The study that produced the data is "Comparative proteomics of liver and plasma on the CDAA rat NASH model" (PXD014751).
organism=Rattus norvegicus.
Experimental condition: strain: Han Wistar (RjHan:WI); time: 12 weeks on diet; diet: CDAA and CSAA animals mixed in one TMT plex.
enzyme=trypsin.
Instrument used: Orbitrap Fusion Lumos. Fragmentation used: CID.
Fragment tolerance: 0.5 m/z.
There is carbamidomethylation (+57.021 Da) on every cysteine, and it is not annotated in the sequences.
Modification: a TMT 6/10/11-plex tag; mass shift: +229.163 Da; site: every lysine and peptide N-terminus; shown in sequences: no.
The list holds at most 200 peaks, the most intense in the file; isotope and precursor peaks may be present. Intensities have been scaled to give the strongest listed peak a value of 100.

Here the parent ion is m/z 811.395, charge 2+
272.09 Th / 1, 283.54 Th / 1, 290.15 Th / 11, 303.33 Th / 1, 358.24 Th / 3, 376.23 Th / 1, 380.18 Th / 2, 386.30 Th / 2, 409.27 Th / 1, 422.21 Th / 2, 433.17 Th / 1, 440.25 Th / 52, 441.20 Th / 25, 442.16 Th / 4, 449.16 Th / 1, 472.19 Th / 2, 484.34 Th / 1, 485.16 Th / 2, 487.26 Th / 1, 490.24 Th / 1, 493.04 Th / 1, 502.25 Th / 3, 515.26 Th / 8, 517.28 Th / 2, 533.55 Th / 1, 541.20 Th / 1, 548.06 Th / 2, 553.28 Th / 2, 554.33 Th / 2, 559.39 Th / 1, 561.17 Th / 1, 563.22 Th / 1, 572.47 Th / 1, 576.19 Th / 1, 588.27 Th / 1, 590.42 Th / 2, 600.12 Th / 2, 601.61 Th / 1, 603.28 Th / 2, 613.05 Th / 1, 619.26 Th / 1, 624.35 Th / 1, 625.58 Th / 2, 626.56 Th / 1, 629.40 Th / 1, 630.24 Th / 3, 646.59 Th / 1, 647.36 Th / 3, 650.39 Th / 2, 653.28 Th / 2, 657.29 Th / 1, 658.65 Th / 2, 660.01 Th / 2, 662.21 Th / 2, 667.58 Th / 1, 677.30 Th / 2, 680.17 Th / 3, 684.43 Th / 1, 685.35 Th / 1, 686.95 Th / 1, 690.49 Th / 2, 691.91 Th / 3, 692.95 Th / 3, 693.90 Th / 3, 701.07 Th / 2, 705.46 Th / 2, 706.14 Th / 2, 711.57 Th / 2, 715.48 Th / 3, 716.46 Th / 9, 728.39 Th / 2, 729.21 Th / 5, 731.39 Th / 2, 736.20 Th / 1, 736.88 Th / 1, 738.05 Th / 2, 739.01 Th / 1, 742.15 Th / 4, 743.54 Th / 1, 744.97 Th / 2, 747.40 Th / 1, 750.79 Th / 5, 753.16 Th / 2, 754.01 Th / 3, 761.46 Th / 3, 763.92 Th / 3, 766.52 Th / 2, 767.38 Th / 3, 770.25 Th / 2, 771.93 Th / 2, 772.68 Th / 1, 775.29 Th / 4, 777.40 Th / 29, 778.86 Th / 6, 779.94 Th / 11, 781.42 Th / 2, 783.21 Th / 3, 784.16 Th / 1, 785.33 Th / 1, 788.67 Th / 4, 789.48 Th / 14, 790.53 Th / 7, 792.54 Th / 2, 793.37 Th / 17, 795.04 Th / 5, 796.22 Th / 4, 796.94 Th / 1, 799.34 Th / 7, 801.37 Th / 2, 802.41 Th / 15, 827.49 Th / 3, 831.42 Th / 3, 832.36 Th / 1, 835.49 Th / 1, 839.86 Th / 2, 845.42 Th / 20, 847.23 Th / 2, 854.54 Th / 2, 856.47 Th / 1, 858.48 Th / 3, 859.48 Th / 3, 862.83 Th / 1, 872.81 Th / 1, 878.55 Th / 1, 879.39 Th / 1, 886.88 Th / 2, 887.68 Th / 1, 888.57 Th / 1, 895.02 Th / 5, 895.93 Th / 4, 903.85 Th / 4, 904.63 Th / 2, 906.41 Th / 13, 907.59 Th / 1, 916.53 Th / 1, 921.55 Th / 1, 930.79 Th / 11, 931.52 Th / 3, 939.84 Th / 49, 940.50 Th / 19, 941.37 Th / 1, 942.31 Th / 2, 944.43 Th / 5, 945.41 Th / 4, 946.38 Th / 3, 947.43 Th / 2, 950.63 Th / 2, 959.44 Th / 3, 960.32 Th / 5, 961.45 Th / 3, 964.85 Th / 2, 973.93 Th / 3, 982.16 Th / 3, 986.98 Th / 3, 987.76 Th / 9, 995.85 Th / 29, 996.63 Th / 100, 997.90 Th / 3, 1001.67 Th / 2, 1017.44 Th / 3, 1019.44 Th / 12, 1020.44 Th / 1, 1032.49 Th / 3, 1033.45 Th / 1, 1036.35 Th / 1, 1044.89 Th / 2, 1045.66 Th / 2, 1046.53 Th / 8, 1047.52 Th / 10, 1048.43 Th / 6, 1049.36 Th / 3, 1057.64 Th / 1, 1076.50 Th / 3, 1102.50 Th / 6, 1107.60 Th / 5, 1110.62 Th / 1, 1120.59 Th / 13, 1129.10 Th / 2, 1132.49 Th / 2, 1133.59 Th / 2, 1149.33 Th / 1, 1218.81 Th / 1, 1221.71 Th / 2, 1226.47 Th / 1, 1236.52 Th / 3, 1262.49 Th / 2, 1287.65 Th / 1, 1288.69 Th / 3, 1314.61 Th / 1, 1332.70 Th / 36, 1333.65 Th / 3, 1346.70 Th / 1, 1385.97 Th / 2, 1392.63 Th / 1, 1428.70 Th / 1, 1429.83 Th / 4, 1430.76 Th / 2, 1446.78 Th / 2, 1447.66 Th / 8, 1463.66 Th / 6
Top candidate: GVEFDEITPDDR - firm
Mods: only the fixed ones; Explained intensity: 22%; Backbone bonds with an ion: 8 of 11; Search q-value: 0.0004
Assigned peaks:
  290.15 y(2)
  358.24 a(2)
  485.16 y(4)-NH3
  502.25 y(4)
  515.26 b(3)
  716.46 y(6)
  777.40 b(5)
  802.41 p-H2O++
  827.49 y(7)-H2O
  845.42 y(7)
  906.41 b(6)
  907.59 b(6) iso1
  1019.44 b(7)
  1020.44 b(7) iso1
  1102.50 b(8)-H2O
  1120.59 b(8)
  1236.52 y(10)
  1332.70 b(10)
  1333.65 b(10) iso1
  1447.66 b(11)